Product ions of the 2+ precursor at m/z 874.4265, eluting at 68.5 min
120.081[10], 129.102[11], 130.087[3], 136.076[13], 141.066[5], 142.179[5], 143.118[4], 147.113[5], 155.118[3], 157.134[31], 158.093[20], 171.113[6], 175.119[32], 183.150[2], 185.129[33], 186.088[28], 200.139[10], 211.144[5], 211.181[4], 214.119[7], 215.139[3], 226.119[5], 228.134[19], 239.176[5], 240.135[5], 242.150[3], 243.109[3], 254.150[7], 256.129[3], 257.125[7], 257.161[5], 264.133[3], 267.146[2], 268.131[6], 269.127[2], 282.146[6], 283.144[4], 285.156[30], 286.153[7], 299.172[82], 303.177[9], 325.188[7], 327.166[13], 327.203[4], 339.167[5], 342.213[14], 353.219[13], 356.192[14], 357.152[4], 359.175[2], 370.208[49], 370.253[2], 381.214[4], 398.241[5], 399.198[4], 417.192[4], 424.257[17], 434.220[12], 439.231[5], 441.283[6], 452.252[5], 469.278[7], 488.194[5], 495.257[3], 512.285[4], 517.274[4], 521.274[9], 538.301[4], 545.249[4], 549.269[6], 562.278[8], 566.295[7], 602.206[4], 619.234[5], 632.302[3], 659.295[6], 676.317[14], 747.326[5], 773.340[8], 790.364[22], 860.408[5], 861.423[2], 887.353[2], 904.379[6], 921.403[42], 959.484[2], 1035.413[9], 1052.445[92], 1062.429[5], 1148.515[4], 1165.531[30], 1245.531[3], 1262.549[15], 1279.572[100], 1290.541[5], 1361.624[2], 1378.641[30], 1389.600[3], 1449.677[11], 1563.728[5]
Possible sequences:
* ALNAVNIMMNNQMQR | very strong, 99%
Modified residues: none
Formula: C70H122N24O22S3
Observed mass: 1746.838 Da
Assignments: {"143.118": "internal AV-28", "157.134": "a2", "158.093": "y1-17", "171.113": "internal AV", "175.119": "y1", "185.129": "b2", "186.088": "internal NA", "200.139": "internal LN-28", "214.119": "internal VN", "228.134": "internal LN", "243.109": "internal NQ", "282.146": "b3-17", "285.156": "internal NAV", "286.153": "y2-17", "299.172": "b3", "303.177": "y2", "327.203": "internal VNI", "342.213": "a4", "357.152": "internal NNQ", "359.175": "internal NIM", "370.208": "b4", "398.241": "internal LNAV", "399.198": "internal NAVN", "417.192": "y3-17", "434.220": "y3", "441.283": "a5", "452.252": "b5-17", "469.278": "b5", "488.194": "internal MNNQ", "545.249": "y4-17", "562.278": "y4", "566.295": "b6-17", "659.295": "y5-17", "676.317": "y5", "773.340": "y6-17", "790.364": "y6", "904.379": "y7-17", "921.403": "y7", "1035.413": "y8-17", "1052.445": "y8", "1165.531": "y9", "1262.549": "y10-17", "1279.572": "y10", "1361.624": "y11-17", "1378.641": "y11", "1449.677": "y12", "1563.728": "y13"}

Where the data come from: Protein cleavage by trypsin. The fragmentation method was HCD, and the measurements were made on Q Exactive.